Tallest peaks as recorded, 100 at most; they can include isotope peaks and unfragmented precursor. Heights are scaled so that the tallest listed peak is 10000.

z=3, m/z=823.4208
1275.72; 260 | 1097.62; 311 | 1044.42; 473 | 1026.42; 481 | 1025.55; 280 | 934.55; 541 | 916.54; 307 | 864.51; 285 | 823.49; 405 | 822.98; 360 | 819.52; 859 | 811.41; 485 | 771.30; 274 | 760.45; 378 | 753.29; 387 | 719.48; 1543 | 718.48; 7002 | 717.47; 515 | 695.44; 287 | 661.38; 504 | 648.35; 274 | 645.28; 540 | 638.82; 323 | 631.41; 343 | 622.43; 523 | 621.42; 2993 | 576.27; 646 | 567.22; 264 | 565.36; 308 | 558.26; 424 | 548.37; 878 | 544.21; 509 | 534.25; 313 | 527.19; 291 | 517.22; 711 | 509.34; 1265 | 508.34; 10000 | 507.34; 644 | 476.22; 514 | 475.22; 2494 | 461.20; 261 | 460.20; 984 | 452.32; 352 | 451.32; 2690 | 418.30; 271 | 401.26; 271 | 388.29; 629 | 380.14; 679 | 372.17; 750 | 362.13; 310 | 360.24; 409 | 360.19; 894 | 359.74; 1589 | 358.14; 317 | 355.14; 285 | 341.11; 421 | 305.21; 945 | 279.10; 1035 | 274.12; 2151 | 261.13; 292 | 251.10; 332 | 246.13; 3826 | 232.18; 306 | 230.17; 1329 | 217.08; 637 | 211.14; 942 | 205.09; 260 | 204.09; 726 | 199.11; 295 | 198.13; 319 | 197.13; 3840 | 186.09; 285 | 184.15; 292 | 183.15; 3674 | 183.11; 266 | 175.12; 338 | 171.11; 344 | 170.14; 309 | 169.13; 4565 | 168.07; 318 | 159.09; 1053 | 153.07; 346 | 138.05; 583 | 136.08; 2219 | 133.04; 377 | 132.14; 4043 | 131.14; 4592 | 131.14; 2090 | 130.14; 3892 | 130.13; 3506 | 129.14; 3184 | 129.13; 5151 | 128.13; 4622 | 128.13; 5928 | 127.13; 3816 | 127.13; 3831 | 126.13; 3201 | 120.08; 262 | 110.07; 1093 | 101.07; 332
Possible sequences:
* C[+57.0215]IWGQGDGSTIPVYDTPIGK[+304.2071] (prob. 0.99)
Molecular formula: C104[13C]7H171N25[15N]2O34S
Error: +1.1 ppm
Backbone bonds with an ion: 11 of 19
Neutral mass: 2467.241 Da
Ions assigned: y1 451.32; y2 508.34; y3 621.42; y4 718.48; y4++ 359.74; y5 819.52; y6 934.55; y7 1097.62; b2 274.12; b3 460.20; b4 517.22; b5 645.28; y5-H2O++ 401.26; y6-H2O 916.54; y9-H2O 1275.72; b10-H2O 1044.42; a2 246.13; PV-CO internal 169.13; IG internal 171.11; IP-CO internal 183.15; GQ internal 186.09; PV internal 197.13; TP internal 199.11; IP internal 211.14; DT internal 217.08; YD-CO internal 251.10; YD internal 279.10; GQGD internal 358.14; PVY internal 360.19; YDT-H2O internal 362.13; WGQ internal 372.17; YDT internal 380.14; PVYD internal 475.22; PVYDT internal 576.27; Q immonium 101.07; C(cam) immonium 133.04; Y immonium 136.08; W immonium 159.09; whole tag 305.21; reporter 126.13; reporter 127.13; reporter 127.13; reporter 128.13; reporter 128.13; reporter 129.13; reporter 129.14; reporter 130.13; reporter 130.14; reporter 131.14; reporter 131.14; reporter 132.14; PV-CO internal iso1 170.14; IP-CO internal iso1 184.15; PV internal iso1 198.13; y4++ iso1 360.24; y1 iso1 452.32; b3 iso1 461.20; PVYD internal iso1 476.22; y2 iso1 509.34; y3 iso1 622.43; y4 iso1 719.48

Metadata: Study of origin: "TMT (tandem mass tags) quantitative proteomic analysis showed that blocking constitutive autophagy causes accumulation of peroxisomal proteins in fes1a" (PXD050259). Species: Arabidopsis thaliana. The proteins were cleaved with trypsin. The mass spectrometer used was Q Exactive HF, with HCD as the fragmentation method.